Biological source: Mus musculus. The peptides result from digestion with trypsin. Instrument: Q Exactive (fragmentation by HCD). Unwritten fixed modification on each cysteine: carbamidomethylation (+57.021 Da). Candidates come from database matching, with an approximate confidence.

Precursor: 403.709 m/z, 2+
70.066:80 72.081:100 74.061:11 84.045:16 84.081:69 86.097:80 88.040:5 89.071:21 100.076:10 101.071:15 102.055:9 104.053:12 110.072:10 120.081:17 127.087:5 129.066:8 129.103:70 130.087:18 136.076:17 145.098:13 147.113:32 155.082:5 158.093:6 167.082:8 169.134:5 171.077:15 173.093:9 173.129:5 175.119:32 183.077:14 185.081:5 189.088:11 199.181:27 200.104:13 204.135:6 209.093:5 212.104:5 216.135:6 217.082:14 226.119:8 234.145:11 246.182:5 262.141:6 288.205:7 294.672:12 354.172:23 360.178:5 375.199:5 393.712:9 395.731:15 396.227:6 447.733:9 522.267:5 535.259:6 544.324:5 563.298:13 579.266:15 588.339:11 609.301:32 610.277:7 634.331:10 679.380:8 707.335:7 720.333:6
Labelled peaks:
147.11  y1
262.14  y2
610.28  y5
707.34  y6
354.17  y6 2+
129.10  y1-H2O
130.09  y1-NH3
169.13  a2
70.07  imm. P
72.08  imm. V
84.08  imm. K-NH3
88.04  imm. D
136.08  imm. Y
Candidate: VPNAYDK (prob. 0.70)
Precursor neutral mass: 805.403 Da